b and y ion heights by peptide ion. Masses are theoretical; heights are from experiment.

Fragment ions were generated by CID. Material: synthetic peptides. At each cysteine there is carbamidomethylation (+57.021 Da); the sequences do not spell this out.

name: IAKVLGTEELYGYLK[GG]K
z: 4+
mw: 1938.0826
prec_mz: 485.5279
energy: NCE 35
data:
  147.113: 3  # y1+
  157.115: 5  # b3++
  185.128: 15  # b2+
  241.478: 1  # y5+++
  251.671: 12  # y3++
  263.192: 2  # b5++
  295.832: 1  # y6+++
  313.223: 3  # b3+
  333.203: 33  # y4++
  342.226: 6  # b7++
  361.713: 35  # y5++
  376.541: 1  # y8+++
  389.251: 53  # y2+
  406.747: 20  # b8++
  412.292: 5  # b4+
  419.556: 8  # y9+++
  443.245: 50  # y6++
  453.238: 19  # y10+++
  471.269: 100  # b9++
  499.787: 25  # y7++
  502.335: 77  # y3+
  509.940: 8  # y12+++
  525.376: 12  # b5+
  527.811: 26  # b10++
  542.963: 3  # y13+++
  564.308: 21  # y8++
  582.397: 7  # b6+
  585.661: 16  # y14+++
  598.333: 6  # b15+++
  609.342: 87  # b11++
  628.830: 49  # y9++
  637.853: 16  # b12++
  665.398: 28  # y4+
  679.354: 3  # y10++
  683.445: 6  # b7+
  707.864: 9  # y11++
  719.385: 13  # b13++
  722.420: 55  # y5+
  764.406: 2  # y12++
  775.927: 4  # b14++
  812.488: 3  # b8+
  813.940: 3  # y13++
  885.483: 6  # y6+
  941.530: 10  # b9+
  1054.614: 2  # b10+

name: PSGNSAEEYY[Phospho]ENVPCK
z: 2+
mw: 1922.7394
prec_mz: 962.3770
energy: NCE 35
data:
  307.143: 3  # y2+
  356.156: 3  # b4+
  404.196: 97  # y3+
  443.188: 3  # b5+
  503.265: 6  # y4+
  514.226: 3  # b6+
  617.308: 7  # y5+
  641.247: 2  # y9++
  643.268: 9  # b7+
  746.350: 13  # y6+
  772.311: 11  # b8+
  784.802: 2  # y12++
  870.335: 4  # y14++
  913.851: 10  # y15++
  935.374: 21  # b9+
  989.380: 35  # y7+
  1152.443: 38  # y8+
  1178.404: 8  # b10+
  1281.486: 5  # y9+
  1307.446: 8  # b11+
  1410.528: 15  # y10+
  1421.489: 8  # b12+
  1481.565: 7  # y11+
  1520.558: 100  # b13+
  1568.597: 9  # y12+
  1617.610: 1  # b14+
  1682.640: 3  # y13+
  1777.641: 2  # b15+

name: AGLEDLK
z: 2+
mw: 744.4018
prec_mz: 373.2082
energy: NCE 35
data:
  129.066: 24  # b2+
  147.113: 10  # y1+
  242.150: 30  # b3+
  252.637: 5  # y4++
  260.197: 100  # y2+
  309.179: 66  # y5++
  337.690: 7  # y6++
  486.219: 80  # b5+
  504.266: 79  # y4+
  599.304: 11  # b6+
  617.350: 82  # y5+
  674.372: 48  # y6+

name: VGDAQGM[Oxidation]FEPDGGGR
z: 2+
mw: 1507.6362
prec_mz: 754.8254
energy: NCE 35
data:
  272.124: 3  # b3+
  289.162: 2  # y3+
  343.161: 5  # b4+
  346.183: 19  # y4+
  461.210: 3  # y5+
  471.220: 8  # b5+
  519.719: 2  # y10++
  528.241: 3  # b6+
  558.263: 100  # y6+
  583.748: 5  # y11++
  619.267: 31  # y12++
  675.277: 7  # b7+
  676.780: 5  # y13++
  687.306: 26  # y7+
  705.291: 9  # y14++
  822.345: 8  # b8+
  834.374: 30  # y8+
  951.388: 39  # b9+
  981.409: 9  # y9+
  1038.431: 53  # y10+
  1048.440: 2  # b10+
  1163.467: 10  # b11+
  1166.490: 9  # y11+
  1220.489: 2  # b12+
  1277.510: 1  # b13+
  1334.532: 2  # b14+

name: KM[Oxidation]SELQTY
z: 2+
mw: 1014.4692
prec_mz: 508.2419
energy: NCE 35
data:
  182.081: 32  # y1+
  283.129: 71  # y2+
  367.181: 3  # b6++
  411.187: 12  # y3+
  417.705: 56  # b7++
  492.212: 15  # b4+
  524.271: 6  # y4+
  605.296: 21  # b5+
  733.355: 100  # b6+
  834.403: 65  # b7+

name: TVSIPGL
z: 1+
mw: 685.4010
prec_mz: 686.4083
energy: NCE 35
data:
  201.123: 2  # b2+
  286.176: 100  # y3+
  288.155: 3  # b3+
  399.260: 4  # y4+
  401.239: 18  # b4+
  486.292: 4  # y5+
  498.292: 2  # b5+
  555.314: 12  # b6+

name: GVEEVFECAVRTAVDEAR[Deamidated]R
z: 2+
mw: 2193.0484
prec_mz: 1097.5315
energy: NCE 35
data:
  403.241: 4  # y3+
  514.251: 2  # b5+
  532.284: 32  # y4+
  647.311: 3  # y5+
  702.854: 3  # y12++
  774.380: 1  # b14++
  790.362: 2  # b7+
  890.444: 4  # y15++
  918.464: 2  # y8+
  931.933: 1  # b17++
  954.965: 3  # y16++
  1010.476: 1  # b18++
  1021.430: 2  # b9+
  1069.021: 4  # y18++
  1120.498: 1  # b10+
  1276.599: 4  # b11+
  1448.684: 1  # b13+
  1547.752: 4  # b14+
  1662.779: 100  # b15+
  1791.822: 7  # b16+
  1862.859: 1  # b17+

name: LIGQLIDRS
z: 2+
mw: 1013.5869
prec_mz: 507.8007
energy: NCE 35
data:
  227.175: 22  # b2+
  262.151: 4  # y2+
  284.197: 3  # b3+
  366.206: 1  # y6++
  377.178: 17  # y3+
  394.717: 8  # y7++
  412.255: 9  # b4+
  451.259: 12  # y8++
  455.279: 26  # b8++
  490.262: 50  # y4+
  525.340: 9  # b5+
  603.346: 22  # y5+
  638.424: 8  # b6+
  731.405: 5  # y6+
  753.451: 3  # b7+
  788.426: 100  # y7+
  901.510: 3  # y8+
  909.552: 2  # b8+

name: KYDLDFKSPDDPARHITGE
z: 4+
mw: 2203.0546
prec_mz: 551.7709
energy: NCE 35
data:
  205.082: 2  # y2+
  306.130: 3  # y3+
  407.193: 2  # b3+
  432.206: 4  # y12+++
  440.735: 100  # y8++
  455.737: 2  # b7++
  474.904: 1  # y13+++
  498.249: 16  # y9++
  499.253: 3  # b8++
  523.927: 83  # y14+++
  556.273: 1  # y5+
  595.957: 4  # b15+++
  599.964: 7  # y16+++
  604.289: 6  # y11++
  605.293: 7  # b10++
  633.651: 13  # b16+++
  635.304: 29  # b5+
  638.306: 6  # y17+++
  647.805: 21  # y12++
  662.806: 37  # b11++
  667.334: 12  # b17+++
  686.341: 6  # b18+++
  692.660: 27  # y18+++
  712.374: 3  # y6+
  782.372: 3  # b6+
  783.411: 2  # y7+
  893.431: 1  # b15++
  910.467: 2  # b7+

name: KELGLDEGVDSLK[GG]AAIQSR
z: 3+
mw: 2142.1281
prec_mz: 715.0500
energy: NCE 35
data:
  258.145: 2  # b2+
  262.151: 9  # y2+
  371.229: 4  # b3+
  390.210: 26  # y3+
  428.250: 2  # b4+
  444.257: 19  # y7++
  471.251: 2  # b9++
  500.799: 9  # y8++
  503.294: 38  # y4+
  528.764: 2  # b10++
  541.334: 11  # b5+
  544.315: 15  # y9++
  572.280: 4  # b11++
  574.331: 60  # y5+
  601.828: 7  # y10++
  628.822: 3  # b12++
  645.368: 100  # y6+
  651.362: 2  # y11++
  656.361: 14  # b6+
  679.873: 5  # y12++
  744.394: 7  # y13++
  749.891: 14  # b13++
  785.404: 22  # b7+
  801.908: 6  # y14++
  820.928: 22  # b15++
  842.425: 6  # b8+
  858.450: 3  # y15++
  877.470: 11  # b16++
  887.506: 51  # y7+
  941.494: 34  # b9+
  943.503: 22  # y17++
  985.015: 3  # b18++
  1000.590: 4  # y8+
  1008.024: 28  # y18++
  1056.521: 17  # b10+
  1087.622: 3  # y9+
  1143.553: 10  # b11+
  1202.649: 3  # y10+
  1256.637: 23  # b12+